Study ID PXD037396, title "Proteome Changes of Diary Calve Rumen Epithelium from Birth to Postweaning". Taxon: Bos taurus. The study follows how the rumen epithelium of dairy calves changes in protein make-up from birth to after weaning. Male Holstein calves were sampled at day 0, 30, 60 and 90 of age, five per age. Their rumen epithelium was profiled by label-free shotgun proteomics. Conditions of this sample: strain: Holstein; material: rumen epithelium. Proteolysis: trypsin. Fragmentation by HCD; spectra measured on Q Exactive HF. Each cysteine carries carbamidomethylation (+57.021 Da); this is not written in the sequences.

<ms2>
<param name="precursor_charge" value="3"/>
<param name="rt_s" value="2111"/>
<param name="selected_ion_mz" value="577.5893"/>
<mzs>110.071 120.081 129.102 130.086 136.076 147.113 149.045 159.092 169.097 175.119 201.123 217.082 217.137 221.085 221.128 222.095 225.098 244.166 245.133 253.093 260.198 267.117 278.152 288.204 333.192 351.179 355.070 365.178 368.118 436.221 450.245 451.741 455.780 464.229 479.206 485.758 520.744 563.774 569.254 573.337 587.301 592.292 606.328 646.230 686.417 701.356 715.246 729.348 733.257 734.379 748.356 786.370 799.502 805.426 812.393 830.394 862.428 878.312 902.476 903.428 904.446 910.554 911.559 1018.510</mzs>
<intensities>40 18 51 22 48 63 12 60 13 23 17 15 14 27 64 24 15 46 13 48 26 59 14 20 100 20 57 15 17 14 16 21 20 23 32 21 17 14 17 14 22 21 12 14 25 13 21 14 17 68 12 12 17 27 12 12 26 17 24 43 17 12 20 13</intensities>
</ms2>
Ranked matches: {"MYSTDDGVQFHAFGR": "very likely"}
Modified residues: none | Calculated mass: 1729.7519 Da | Mass error: -3.3 ppm | Share of listed intensity explained: 20% | Bond coverage: 6 of 14 | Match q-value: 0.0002 | Source protein: 116 kDa U5 small nuclear ribonucleoprotein component (EFTUD2, A4FUD3) | Position in protein: 481-495 | Observed mass: 1729.746 Da
Annotation: 110.071 (imm(H)) | 120.081 (imm(F)) | 136.076 (imm(Y)) | 175.119 (y1) | 267.117 (a2) | 450.245 (y4) | 587.301 (y5) | 734.379 (y6) | 862.428 (y7) | 1018.510 (y9)
Probably co-isolated: DHDMFSYIK/2 at m/z 578.26, with 147.113 (y1) | 253.093 (b2) | 260.198 (y2) | 368.118 (b3) | 646.230 (b5) | 733.257 (b6) | 903.428 (y7)